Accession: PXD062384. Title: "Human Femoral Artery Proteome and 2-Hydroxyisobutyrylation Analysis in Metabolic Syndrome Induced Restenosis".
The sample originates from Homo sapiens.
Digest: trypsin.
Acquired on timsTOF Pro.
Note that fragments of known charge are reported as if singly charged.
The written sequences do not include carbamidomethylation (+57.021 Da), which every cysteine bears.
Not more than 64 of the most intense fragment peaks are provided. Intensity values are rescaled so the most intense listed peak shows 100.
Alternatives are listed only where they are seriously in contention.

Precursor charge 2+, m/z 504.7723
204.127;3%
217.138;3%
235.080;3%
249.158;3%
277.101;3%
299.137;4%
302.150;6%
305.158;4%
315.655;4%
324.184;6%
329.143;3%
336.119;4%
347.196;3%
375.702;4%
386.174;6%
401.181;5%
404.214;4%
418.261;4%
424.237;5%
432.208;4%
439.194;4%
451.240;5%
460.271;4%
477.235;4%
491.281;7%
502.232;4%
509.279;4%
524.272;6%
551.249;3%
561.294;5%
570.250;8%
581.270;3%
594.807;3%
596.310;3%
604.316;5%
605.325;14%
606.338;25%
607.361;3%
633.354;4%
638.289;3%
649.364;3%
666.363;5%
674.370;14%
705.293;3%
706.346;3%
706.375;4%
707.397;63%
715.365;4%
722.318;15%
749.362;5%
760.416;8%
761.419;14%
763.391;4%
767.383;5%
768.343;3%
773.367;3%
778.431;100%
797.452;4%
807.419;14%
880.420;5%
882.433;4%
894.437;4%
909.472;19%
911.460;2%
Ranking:
#1 VMATTSASLK (confidence 99%)
Mods: none
Chemical formula: C42H77N11O15S
Error: -2.1 ppm
Explained intensity: 49%
Bond coverage: 6 of 9
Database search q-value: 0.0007
Protein match: CAP-Gly domain-containing linker protein 1 (CLIP1, P30622)
Stretches of unproven order: T5-S6, A7-S8, L9-K10
Interpreted peaks:
418.261 y4
606.338 y6
707.397 y7
778.431 y8
909.472 y9
302.150 b3
749.362 b8
760.416 y8-18
761.419 y8-17